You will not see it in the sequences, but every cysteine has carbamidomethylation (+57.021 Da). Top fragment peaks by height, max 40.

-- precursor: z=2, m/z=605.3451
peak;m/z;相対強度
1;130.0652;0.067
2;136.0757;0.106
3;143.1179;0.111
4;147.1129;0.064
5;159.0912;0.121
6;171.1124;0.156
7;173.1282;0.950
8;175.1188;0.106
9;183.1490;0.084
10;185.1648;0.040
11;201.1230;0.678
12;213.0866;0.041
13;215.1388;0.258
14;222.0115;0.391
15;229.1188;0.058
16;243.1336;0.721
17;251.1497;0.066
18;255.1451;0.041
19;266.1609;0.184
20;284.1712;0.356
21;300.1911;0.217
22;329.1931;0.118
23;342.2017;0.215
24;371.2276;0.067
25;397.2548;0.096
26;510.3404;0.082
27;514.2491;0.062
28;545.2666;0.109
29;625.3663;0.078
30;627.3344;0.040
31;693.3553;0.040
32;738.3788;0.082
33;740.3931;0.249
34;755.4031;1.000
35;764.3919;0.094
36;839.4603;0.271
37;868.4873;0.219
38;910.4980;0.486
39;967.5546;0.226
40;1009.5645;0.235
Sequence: SLVAVDDLLHK (prob. 99%)
Modified residues: none; Chemical formula: C54H92N14O17; Calculated monoisotopic mass: 1208.6765 Da; Precursor mass error: -0.7 ppm; Backbone bonds with an ion: 9 of 10; Protein match: Homoserine dehydrogenase (KK1_011356, A0A151TDL9); Organism: Cajanus cajan; Observed mass: 1208.676 Da; Residues the ladder does not order: S1-L2
Annotated peaks:
143.1179 → internal VA-CO
147.1129 → y1
171.1124 → internal VA
173.1282 → a2
201.1230 → b2
229.1188 → internal DL
251.1497 → internal LH
266.1609 → y2-H2O
284.1712 → y2
300.1911 → b3
342.2017 → internal DLL
371.2276 → b4
397.2548 → y3
510.3404 → y4
625.3663 → y5
740.3931 → y6
839.4603 → y7
910.4980 → y8
1009.5645 → y9

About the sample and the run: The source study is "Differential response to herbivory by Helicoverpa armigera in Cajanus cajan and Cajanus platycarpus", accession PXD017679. organism=Cajanus cajan. Leaf protein extraction, FASP digestion with trypsin, C18 stage-tip cleanup, LC-MS/MS on Q Exactive HF. Recorded for this sample: material: leaf. The enzyme used for digestion was trypsin. Data acquired on Q Exactive HF.